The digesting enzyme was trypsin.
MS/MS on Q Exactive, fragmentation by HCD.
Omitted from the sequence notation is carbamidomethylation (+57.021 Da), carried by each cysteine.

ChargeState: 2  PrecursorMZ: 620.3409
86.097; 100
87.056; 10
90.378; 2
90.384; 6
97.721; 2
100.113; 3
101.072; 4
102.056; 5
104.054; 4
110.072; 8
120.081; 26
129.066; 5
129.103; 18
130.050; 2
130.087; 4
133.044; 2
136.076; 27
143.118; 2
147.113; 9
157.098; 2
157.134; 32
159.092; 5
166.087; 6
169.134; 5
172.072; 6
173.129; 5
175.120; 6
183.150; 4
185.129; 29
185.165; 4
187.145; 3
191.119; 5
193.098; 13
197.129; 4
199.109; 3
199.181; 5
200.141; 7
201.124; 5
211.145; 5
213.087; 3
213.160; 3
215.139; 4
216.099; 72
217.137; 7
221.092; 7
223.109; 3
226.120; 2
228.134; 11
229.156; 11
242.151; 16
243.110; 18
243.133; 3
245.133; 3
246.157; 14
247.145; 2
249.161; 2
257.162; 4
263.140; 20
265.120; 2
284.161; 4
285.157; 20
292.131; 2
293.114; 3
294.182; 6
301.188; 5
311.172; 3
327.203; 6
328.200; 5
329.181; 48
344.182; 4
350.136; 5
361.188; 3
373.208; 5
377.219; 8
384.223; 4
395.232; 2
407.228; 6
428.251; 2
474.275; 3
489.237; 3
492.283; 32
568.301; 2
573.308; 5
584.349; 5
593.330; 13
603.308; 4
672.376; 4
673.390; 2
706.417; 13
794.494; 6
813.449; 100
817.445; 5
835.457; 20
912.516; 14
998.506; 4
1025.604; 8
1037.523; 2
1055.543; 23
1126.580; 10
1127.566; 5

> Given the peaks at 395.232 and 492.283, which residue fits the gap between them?
Between the peaks lies a gap of 97.051, matching proline (P), for which the residue mass is 97.053.

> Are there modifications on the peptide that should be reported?
No, there is none to report.

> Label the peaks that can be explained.
147.113: y1 +K, 294.182: y2 +F, 395.232: y3 +T, 492.283: y4 +P, 593.330: y5 +T, 706.417: y6 +L, 835.457: y7 +E, 1055.543: y9 +GY, 1126.580: y10 +A, 185.129: b2 +LA, 242.151: b3 +G, 129.103: y1-H2O, 130.087: y1-NH3, 377.219: y3-H2O, 474.275: y4-H2O, 817.445: y7-H2O, 157.134: a2, 292.131: int(AGY), 344.182: int(ELT), 350.136: int(GYE), 86.097: L/I immonium, 102.056: E immonium, 120.081: F immonium, 136.076: Y immonium

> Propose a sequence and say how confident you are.
LAGYELTPTFK
Probability: 99%